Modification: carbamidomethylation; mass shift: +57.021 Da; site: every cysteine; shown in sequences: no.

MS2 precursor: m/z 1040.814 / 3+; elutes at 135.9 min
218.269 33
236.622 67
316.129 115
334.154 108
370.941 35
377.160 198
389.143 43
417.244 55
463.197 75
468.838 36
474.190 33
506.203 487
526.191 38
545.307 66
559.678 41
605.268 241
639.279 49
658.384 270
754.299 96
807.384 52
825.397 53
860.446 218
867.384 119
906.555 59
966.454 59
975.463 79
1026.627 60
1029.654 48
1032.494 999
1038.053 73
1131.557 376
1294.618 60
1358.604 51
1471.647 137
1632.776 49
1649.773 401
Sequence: [Carbamyl]-FWEVISDEHGIDPSGNYVGDSDLQLER
Reliability: 0.35
Other candidates: none of these (0.65)
Neutral mass: 3119.420 Da
Ion assignments: [(417.244, "y3"), (545.307, "y4"), (658.384, "y5"), (860.446, "y7"), (975.463, "y8"), (1032.494, "y9"), (1131.557, "y10"), (1294.618, "y11"), (1649.773, "y15"), (825.397, "y15++"), (377.160, "b2"), (506.203, "b3"), (605.268, "b4"), (1471.647, "b12"), (1632.776, "y15-NH3"), (316.129, "int. WE")]

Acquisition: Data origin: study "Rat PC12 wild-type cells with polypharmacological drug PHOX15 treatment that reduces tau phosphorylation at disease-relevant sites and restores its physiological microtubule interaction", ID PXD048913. The origin of the sample is Rattus norvegicus. Proteolysis was carried out with trypsin. Instrument: Q Exactive.